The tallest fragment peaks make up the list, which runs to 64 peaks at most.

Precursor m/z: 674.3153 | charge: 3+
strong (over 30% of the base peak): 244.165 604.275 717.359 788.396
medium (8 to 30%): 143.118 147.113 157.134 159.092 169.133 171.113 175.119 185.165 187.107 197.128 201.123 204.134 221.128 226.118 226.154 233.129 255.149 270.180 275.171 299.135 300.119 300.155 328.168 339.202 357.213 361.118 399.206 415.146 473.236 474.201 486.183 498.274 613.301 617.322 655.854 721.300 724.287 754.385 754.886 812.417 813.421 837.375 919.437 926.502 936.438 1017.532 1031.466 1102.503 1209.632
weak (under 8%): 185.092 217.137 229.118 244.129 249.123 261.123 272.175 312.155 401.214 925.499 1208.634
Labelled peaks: 147.113 y1+, 226.118 b2-H2O+, 226.154 y2-H2O+, 244.129 b2+, 244.165 y2+, 300.119 int PSD, 339.202 b3-H2O+, 357.213 b3+, 361.118 int MND, 401.214 b7++, 415.146 int PSDD, 473.236 y4+, 474.201 int LMND, 486.183 int PSDDA, 604.275 y5+, 717.359 y6+, 788.396 y7+, 919.437 y8+, 1031.466 b9+, 1102.503 b10+
Top hit: DKLPYPSDDAMALMNDPK
Reliability: 99%
Mods: none
Precursor error: -2.0 ppm
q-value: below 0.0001
Species: Dicentrarchus labrax
Neutral mass: 2019.924 Da
Order not shown by the fragments: D1-K2, P4-S7, N15-D16

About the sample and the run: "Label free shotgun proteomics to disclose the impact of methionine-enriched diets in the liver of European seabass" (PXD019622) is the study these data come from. Organism of origin: Dicentrarchus labrax. Conditions of this sample: material: liver; time: 85 days of feeding. Peptides were produced with trypsin as the protease. Spectrometer: Q Exactive.